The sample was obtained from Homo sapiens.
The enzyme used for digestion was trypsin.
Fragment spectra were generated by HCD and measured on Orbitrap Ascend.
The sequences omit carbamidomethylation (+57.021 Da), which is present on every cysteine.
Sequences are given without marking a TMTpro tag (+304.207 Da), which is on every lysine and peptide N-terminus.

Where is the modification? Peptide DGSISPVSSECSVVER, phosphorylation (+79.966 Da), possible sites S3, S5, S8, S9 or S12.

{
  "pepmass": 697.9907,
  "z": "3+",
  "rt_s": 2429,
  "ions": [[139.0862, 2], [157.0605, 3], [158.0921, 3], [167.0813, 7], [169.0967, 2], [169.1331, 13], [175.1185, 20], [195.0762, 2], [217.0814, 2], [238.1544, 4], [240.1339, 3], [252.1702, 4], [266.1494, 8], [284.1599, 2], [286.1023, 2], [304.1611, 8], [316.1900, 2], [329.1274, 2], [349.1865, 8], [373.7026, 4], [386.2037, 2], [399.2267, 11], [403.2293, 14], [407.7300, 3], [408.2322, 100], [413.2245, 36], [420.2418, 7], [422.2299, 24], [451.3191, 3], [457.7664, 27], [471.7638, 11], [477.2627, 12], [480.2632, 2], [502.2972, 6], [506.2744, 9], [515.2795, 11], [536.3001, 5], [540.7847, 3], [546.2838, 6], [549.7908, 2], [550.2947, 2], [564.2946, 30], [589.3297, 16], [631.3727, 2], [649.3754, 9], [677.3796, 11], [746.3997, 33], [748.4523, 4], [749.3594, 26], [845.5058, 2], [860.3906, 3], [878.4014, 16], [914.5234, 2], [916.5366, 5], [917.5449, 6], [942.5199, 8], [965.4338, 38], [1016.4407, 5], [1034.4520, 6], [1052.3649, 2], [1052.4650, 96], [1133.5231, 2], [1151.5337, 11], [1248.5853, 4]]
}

Answer: S5 (DGSIS[Phospho]PVSSECSVVER). The assignment to S5 agrees with b3 at 564.2946 and b4 at 677.3796, while the assignment to S3 does not. y9 at 1052.4650, y10 at 1151.5337 and y11 at 1248.5853 can be explained by S5 but not by S8. The observation of y8 at 965.4338, y9 at 1052.4650 and y10 at 1151.5337 is consistent with S5 and inconsistent with S9.

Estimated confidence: very strong
Fragment assignments: 175.12: y1 +R; 304.16: y2 +E; 403.23: y3 +V; 502.30: y4 +V; 589.33: y5 +S; 749.36: y6 +C; 878.40: y7 +E; 965.43: y8 +S; 1052.47: y9 +S; 1151.53: y10 +V; 1248.59: y11 +P; 420.24: b1 +D; 477.26: b2 +G; 564.29: b3 +S; 677.38: b4 +I; 158.09: y1-NH3; 386.20: y3-NH3; 860.39: y7-H2O; 1034.45: y9-H2O; 1133.52: y10-H2O; 546.28: b3-H2O; 746.40: b5-H3PO4; 942.52: b7-H3PO4; 536.30: a3; 217.08: int. SE; 266.15: int. PVS-H2O; 284.16: int. PVS